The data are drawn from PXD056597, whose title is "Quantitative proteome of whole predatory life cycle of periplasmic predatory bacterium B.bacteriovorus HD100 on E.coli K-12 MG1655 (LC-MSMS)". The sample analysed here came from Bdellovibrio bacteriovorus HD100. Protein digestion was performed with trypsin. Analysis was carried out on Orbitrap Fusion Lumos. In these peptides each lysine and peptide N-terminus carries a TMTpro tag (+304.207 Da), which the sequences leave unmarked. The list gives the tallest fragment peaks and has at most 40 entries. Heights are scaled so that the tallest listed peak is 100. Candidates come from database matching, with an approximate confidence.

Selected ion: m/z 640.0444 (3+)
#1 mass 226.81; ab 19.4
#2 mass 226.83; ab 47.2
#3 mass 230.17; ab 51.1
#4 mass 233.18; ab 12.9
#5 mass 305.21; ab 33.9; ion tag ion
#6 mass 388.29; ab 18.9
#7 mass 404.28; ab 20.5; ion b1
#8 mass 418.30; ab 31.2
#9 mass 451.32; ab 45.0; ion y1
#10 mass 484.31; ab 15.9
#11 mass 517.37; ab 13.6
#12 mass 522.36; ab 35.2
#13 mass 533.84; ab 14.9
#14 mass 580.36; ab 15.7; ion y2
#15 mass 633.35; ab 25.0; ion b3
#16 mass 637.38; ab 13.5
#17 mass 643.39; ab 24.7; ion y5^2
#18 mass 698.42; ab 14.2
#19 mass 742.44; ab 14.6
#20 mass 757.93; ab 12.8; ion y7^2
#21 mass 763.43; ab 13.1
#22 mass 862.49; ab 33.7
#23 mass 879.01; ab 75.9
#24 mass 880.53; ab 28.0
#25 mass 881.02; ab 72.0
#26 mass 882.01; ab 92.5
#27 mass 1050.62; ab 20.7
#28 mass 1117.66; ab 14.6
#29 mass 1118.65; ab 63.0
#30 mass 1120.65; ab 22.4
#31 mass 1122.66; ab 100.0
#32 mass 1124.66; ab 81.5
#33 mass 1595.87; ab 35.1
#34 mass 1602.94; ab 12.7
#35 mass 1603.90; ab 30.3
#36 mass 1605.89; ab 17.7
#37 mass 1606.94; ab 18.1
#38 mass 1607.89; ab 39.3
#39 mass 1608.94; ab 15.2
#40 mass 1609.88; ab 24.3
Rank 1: VNDSWKEK
Estimated confidence: fairly confident
Elemental formula: C68[13C]21H143N15[15N]6O24
Theoretical neutral mass: 1917.1141 Da
Error: -1.4 ppm
Matched intensity: 14%
Bond coverage: 4 of 7
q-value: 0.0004
Taxon: Bdellovibrio bacteriovorus
Measured neutral mass: 1917.111 Da